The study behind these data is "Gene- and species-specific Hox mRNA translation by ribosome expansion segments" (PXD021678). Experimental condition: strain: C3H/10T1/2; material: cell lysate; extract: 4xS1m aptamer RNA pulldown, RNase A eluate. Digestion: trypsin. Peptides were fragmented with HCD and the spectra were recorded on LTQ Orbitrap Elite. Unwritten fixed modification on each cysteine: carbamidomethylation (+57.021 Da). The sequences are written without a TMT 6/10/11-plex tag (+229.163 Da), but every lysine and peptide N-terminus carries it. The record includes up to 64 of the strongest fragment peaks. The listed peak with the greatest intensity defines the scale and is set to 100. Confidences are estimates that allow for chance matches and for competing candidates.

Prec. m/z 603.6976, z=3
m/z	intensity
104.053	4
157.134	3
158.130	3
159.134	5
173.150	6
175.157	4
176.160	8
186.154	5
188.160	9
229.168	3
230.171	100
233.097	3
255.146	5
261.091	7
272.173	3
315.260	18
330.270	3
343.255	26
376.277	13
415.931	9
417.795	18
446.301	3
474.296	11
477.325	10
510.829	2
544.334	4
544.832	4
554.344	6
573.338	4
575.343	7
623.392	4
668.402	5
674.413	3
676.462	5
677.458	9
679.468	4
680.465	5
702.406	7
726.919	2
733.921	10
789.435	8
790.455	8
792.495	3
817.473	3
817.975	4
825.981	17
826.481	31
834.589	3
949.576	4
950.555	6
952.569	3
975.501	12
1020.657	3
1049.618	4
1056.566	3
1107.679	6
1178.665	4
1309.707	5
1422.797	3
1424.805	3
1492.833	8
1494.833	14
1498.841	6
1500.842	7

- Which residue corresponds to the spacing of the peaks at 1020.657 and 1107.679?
  A residue mass of 87.032, that of serine (S), matches the observed gap of 87.022.

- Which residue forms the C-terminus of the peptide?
  K, that is, lysine.

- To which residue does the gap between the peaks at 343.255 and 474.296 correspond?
  The match is methionine (M): gap 131.041, residue mass 131.040.

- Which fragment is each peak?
  104.053 (M immonium), 230.171 (whole tag), 315.260 (a(1)+), 343.255 (b(1)+), 376.277 (y(1)+), 417.795 (y(3)++), 446.301 (a(2)+), 474.296 (b(2)+), 477.325 (y(2)+), 510.829 (y(5)++), 544.334 (ADK internal), 554.344 (y(6)++), 575.343 (a(3)+), 668.402 (y(8)++), 674.413 (a(4)+), 702.406 (b(4)+), 733.921 (y(9)++), 789.435 (b(5)+), 834.589 (y(3)+), 975.501 (b(7)+), 1020.657 (y(5)+), 1107.679 (y(6)+)

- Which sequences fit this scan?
  LMEVSADKTK - secure, 99%